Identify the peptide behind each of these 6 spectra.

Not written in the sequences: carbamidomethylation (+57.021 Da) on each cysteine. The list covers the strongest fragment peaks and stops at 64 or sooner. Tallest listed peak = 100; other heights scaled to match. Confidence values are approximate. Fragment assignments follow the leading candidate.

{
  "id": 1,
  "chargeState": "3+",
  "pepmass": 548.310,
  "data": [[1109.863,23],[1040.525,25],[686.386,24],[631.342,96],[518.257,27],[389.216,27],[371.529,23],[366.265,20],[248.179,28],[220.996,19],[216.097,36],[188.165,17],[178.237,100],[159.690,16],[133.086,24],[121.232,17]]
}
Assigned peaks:
389.216 → y3
518.257 → y4
631.342 → y5
216.097 → b2
686.386 → b6
Proposed sequence: TNIPFLLNVLENQK
ID confidence: fairly confident
Alternative assignments: nothing close
Bonds covered: 5 of 13; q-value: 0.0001; Precursor neutral mass: 1641.908 Da; Order not shown by the fragments: T1-N2, I3-L6, L7-V9, N12-K14

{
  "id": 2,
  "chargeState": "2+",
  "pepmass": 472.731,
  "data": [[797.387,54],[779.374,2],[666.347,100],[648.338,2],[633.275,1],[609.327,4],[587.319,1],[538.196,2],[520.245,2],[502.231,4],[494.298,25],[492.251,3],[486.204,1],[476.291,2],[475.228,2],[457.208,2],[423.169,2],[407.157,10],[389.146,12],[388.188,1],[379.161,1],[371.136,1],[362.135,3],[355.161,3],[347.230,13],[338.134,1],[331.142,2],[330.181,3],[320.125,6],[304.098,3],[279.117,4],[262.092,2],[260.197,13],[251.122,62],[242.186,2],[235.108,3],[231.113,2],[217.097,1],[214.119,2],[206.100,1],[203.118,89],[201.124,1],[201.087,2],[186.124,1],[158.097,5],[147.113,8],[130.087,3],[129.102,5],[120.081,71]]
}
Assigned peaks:
147.113 → y1
260.197 → y2
347.230 → y3
494.298 → y4
609.327 → y5
666.347 → y6
797.387 → y7
279.117 → b2
129.102 → y1-H2O
130.087 → y1-NH3
242.186 → y2-H2O
476.291 → y4-H2O
648.338 → y6-H2O
779.374 → y7-H2O
251.122 → a2
201.124 → internal SL
217.097 → internal FS-H2O
235.108 → internal FS
304.098 → internal MGD
320.125 → internal GDF
407.157 → internal GDFS
120.081 → imm(F)
Proposed sequence: FMGDFSLK
ID confidence: confident
Alternative assignments: nothing close
Bonds covered: 7 of 7; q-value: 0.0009; Precursor neutral mass: 943.447 Da; Order not shown by the fragments: none

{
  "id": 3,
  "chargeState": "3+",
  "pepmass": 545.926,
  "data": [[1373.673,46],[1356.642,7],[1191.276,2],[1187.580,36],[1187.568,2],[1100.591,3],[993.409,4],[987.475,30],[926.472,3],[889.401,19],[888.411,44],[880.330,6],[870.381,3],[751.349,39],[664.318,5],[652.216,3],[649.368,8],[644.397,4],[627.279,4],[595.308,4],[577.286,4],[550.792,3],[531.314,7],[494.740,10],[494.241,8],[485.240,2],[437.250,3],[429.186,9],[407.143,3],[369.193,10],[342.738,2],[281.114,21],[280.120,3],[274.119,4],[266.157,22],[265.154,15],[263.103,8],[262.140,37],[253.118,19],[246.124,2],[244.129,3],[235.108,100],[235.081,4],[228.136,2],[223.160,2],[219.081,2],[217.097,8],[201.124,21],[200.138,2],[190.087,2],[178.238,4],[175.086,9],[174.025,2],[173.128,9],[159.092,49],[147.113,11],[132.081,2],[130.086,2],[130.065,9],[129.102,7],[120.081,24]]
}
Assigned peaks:
147.113 → y1
262.140 → y2
577.286 → y5
664.318 → y6
751.349 → y7
888.411 → y8
987.475 → y9
494.241 → y9(2+)
550.792 → y10(2+)
1187.580 → y11
1373.673 → y12
263.103 → b2
129.102 → y1-H2O
130.086 → y1-NH3
244.129 → y2-H2O
485.240 → y9-H2O(2+)
1356.642 → b12-H2O
235.108 → a2
173.128 → internal SI-CO
201.124 → internal SI
246.124 → internal WS-CO
274.119 → internal WS
437.250 → internal SIVH
120.081 → imm(F)
159.092 → imm(W)
494.740 → y9(2+) iso1
Proposed sequence: DFWSIVHSSSLDDK
ID confidence: confident
Alternative assignments: nothing close
Bonds covered: 10 of 13; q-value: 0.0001; Precursor neutral mass: 1634.756 Da; Order not shown by the fragments: D1-F2, S10-D12

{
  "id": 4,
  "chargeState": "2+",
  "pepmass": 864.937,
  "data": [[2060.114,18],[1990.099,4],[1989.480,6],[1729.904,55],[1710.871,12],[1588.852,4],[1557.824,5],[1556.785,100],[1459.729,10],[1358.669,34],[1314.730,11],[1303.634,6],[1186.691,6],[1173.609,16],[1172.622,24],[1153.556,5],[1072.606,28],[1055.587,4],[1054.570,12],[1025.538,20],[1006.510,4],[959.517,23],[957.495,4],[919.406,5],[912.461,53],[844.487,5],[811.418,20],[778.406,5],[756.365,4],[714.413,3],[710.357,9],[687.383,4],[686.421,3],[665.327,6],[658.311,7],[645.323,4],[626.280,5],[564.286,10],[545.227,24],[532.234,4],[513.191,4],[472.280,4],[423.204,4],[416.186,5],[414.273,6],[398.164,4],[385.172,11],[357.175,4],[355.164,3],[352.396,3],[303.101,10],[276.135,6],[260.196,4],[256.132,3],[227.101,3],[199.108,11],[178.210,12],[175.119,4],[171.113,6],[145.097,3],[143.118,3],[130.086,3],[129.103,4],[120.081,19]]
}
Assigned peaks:
175.119 → y1
710.357 → y6
811.418 → y7
912.461 → y8
1025.538 → y9
1172.622 → y10
1358.669 → y12
1459.729 → y13
1556.785 → y14
145.097 → a2
171.113 → internal PT-CO
199.108 → internal PT
385.172 → internal PTGE
645.323 → internal PTGEFL
120.081 → imm(F)
Proposed sequence: TAPTGEFLTTGSFMIR
ID confidence: confident
Alternative assignments: nothing close
Bonds covered: 9 of 15; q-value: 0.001; Precursor neutral mass: 1727.859 Da; Order not shown by the fragments: T1-A2, G5-E6, G11-I15

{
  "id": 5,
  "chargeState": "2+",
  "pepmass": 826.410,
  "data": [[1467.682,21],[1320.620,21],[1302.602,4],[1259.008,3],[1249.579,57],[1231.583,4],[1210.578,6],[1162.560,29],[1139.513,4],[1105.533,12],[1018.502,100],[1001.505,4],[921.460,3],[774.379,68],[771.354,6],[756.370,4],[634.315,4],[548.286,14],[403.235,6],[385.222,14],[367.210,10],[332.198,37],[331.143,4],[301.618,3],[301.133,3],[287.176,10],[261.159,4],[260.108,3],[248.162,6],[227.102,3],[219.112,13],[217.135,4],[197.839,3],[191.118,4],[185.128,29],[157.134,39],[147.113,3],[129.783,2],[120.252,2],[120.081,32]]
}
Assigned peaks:
147.113 → y1
248.162 → y2
385.222 → y3
548.286 → y4
774.379 → y6
921.460 → y7
1018.502 → y8
1105.533 → y9
1162.560 → y10
1249.579 → y11
1320.620 → y12
1467.682 → y13
185.128 → b2
332.198 → b3
403.235 → b4
634.315 → b7
367.210 → y3-H2O
756.370 → y6-H2O
1231.583 → y11-H2O
1302.602 → y12-H2O
157.134 → a2
191.118 → internal FA-CO
219.112 → internal FA
227.102 → internal PE
261.159 → internal IF
301.133 → internal YH
120.081 → imm(F)
Proposed sequence: AIFASGSPFPEYHTK
ID confidence: confident
Alternative assignments: nothing close
Bonds covered: 12 of 14; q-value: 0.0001; Precursor neutral mass: 1650.805 Da; Order not shown by the fragments: A1-I2, P10-E11

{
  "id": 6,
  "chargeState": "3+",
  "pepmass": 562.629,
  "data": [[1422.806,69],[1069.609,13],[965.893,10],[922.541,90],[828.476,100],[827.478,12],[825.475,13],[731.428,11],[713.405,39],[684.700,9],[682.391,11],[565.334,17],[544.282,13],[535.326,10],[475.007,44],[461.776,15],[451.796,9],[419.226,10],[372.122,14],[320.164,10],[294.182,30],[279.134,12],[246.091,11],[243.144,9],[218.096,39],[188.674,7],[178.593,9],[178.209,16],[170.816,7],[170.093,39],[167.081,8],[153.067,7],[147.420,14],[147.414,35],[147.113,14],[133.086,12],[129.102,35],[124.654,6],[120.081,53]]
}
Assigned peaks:
147.113 → y1
294.182 → y2
565.334 → y5
922.541 → y8
461.776 → y8(2+)
1069.609 → y9
246.091 → b2
129.102 → y1-H2O
218.096 → a2
243.144 → internal NK
320.164 → internal FTA
419.226 → internal FTAV
120.081 → imm(F)
Proposed sequence: NMENKFPLFTAVFK
ID confidence: confident
Alternative assignments: nothing close
Bonds covered: 6 of 13; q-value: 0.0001; Precursor neutral mass: 1684.865 Da; Order not shown by the fragments: N1-M2, E3-K5, P7-F9, T10-V12

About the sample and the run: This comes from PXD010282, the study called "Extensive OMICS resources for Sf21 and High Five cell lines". The study covers Spodoptera frugiperda and Trichoplusia ni. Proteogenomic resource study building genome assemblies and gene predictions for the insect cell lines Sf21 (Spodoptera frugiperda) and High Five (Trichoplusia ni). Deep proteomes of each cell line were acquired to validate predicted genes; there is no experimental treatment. The digesting enzyme was trypsin. Note that fragments of known charge are reported as if singly charged.